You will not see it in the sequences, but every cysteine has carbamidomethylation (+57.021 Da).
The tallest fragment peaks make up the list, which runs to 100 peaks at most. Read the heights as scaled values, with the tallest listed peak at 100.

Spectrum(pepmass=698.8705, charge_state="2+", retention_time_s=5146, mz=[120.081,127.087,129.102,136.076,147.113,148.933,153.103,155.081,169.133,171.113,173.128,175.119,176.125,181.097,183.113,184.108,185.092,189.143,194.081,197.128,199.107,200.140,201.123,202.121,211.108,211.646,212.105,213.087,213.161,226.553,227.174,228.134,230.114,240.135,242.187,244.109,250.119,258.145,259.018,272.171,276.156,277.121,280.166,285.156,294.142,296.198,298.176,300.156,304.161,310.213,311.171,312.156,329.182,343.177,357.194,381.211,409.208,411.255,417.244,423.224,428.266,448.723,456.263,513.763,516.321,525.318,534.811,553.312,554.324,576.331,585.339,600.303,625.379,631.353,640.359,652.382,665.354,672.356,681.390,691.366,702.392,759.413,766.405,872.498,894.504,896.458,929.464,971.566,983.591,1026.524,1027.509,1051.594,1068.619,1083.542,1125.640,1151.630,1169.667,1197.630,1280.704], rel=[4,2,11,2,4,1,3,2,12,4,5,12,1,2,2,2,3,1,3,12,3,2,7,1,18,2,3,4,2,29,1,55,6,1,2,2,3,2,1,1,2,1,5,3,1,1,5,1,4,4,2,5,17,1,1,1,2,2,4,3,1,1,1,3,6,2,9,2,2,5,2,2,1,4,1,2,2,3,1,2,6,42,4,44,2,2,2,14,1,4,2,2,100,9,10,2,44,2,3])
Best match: LSIGPYTELFEK
Est. probability: 90%
Not ruled out: n/a
Molecular formula: C66H101N13O20; Bonds covered: 9 of 11; From protein: PLP-dependent enzyme possibly involved in cell wall biogenesis (Ferpe_0240, H9UA46); Order not fixed by the main ion series: L1-S2, E8-L9
Matched peaks:
m/z 120.08: Imm-F
m/z 129.10: y1-H2O
m/z 136.08: Imm-Y
m/z 147.11: y1
m/z 173.13: a2
m/z 183.11: b2-H2O
m/z 201.12: b2
m/z 258.15: y2-H2O
m/z 276.16: y2
m/z 296.20: b3-H2O
m/z 423.22: y3
m/z 513.76: y8²⁺
m/z 631.35: b6
m/z 665.35: y5
m/z 766.41: y6
m/z 929.46: y7
m/z 1026.52: y8
m/z 1083.54: y9
Apparently also in the isolation window: VQTPVLGWVIER (2+), giving y1 175.12, b2 228.13, y2 304.16, b3 329.18, y5 702.39, y7 872.50, y8 971.57, y9 1068.62, y10 1169.67

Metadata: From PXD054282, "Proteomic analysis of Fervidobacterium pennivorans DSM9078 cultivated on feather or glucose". The sample under study is from Fervidobacterium pennivorans DSM 9078. Conditions of this sample: strain: DSM 9078; genome: CP003260. For digestion, trypsin was used. Instrument = Orbitrap Exploris 480.